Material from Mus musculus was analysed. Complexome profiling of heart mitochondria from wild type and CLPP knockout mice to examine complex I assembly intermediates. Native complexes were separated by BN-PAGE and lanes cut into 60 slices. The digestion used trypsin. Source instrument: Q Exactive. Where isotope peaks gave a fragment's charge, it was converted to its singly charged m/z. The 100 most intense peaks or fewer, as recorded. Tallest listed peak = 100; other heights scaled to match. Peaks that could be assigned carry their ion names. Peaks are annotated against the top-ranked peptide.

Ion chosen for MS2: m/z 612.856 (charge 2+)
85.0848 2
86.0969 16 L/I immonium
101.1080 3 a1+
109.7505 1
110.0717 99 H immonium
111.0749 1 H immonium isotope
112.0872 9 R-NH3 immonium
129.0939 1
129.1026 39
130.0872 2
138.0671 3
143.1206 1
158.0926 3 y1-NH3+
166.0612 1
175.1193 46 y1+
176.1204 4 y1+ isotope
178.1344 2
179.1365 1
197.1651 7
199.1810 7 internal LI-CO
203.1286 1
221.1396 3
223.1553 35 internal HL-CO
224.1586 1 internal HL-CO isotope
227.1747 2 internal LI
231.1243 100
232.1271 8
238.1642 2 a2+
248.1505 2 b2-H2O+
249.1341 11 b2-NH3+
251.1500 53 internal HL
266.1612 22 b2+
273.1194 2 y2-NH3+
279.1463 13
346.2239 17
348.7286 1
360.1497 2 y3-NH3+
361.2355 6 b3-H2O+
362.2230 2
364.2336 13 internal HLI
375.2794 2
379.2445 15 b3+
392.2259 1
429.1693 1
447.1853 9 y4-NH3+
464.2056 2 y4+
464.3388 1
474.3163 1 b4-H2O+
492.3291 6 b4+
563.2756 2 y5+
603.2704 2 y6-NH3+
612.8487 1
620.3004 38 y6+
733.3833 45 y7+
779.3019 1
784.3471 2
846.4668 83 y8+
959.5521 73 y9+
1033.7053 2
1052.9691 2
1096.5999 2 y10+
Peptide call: KHLIIGVSSDR
P(correct): 0.99
Theoretical neutral mass: 1223.6986 Da | Explained intensity: 74% | Bond coverage: 8 of 10 | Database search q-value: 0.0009 | From protein: ATP synthase F(1) complex subunit gamma, mitochondrial (Atp5f1c, Q91VR2) | Protein positions: 90-100 | Protein's organism: Mus musculus | Observed mass: 1223.697 Da